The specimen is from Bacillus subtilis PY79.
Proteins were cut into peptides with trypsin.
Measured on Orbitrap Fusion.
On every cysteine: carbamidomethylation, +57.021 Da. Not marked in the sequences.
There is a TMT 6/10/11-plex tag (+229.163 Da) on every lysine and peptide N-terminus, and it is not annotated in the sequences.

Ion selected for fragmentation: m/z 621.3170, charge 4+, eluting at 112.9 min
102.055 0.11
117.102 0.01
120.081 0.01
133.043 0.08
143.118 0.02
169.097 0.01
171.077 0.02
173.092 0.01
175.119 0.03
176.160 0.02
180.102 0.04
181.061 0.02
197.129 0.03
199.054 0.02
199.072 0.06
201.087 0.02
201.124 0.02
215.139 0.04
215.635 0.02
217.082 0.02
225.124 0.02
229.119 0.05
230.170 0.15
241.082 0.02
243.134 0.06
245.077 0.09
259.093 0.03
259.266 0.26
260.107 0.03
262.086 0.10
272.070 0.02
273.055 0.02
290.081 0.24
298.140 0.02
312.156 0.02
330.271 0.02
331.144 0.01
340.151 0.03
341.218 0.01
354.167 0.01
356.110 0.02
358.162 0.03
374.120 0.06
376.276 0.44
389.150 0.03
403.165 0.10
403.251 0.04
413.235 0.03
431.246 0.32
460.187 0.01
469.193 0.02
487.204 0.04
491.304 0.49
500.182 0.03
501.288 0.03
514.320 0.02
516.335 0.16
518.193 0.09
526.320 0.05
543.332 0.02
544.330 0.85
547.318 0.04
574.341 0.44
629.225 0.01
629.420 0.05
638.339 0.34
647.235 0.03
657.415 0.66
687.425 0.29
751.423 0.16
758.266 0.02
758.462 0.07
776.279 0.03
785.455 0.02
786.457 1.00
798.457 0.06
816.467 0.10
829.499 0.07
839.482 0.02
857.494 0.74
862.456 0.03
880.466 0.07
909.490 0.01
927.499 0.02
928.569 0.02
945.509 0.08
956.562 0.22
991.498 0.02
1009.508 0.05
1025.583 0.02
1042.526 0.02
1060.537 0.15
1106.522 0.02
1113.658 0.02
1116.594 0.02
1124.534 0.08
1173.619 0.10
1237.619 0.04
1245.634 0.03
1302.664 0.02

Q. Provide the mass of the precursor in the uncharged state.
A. 2481.239 Da, obtained as 4 × (m/z − 1.00728).

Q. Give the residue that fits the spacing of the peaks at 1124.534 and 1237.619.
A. The residue matching the gap of 113.085 is leucine or isoleucine (L/I), residue mass 113.084.

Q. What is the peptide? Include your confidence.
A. NSLIEAVCELDEELM[Oxidation]DK, probability 99%

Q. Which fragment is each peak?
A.
- b5, 786.457
- b3, 544.330
- b6, 857.494
- b4, 657.415
- y2, 491.304
- y3-CH4SO, 574.341
- y1, 376.276
- y3, 638.339
- b2, 431.246
- y4-CH4SO, 687.425
- int CE, 290.081
- b7, 956.562
- a3, 516.335
- y4, 751.423
- tag ion, 230.170
- y7-CH4SO, 1060.537
- imm. E, 102.055
- int CE-CO, 262.086
- y5-CH4SO, 816.467
- int CEL, 403.165
- y8-CH4SO, 1173.619
- int DE, 245.077
- int CELD, 518.193
- y7, 1124.534
- imm. C(cam), 133.043
- y6-CH4SO, 945.509
- a5, 758.462
- y5, 880.466
- a6, 829.499
- int DEE, 374.120
- int IE, 243.134
- y6, 1009.508
- a4, 629.420
- b3-H2O, 526.320
- int LD, 229.119
- y8, 1237.619
- a2, 403.251
- int ELDE, 487.204
- int IE-CO, 215.139
- b9, 1245.634
- int VC, 260.107
- int VCE, 389.150
- int ELD, 358.162
- y5-H2O, 862.456
- b2-H2O, 413.235
- int EE, 259.093
- int ELD-H2O, 340.151
- int EA, 201.087
- int DEE-H2O, 356.110
- int DE-CO, 217.082
- int EE-H2O, 241.082
- int CE-H2O, 272.070
- b8, 1116.594
- a7, 928.569
- int IE-H2O, 225.124
- y6-H2O, 991.498
- y9-CH4SO, 1302.664
- y7-H2O, 1106.522
- int SL, 201.124
- b6-H2O, 839.482
- int EA-CO, 173.092
- int AVC, 331.144
- int EAVC, 460.187

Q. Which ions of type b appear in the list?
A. b2, b3, b4, b5, b6, b7, b8 and b9.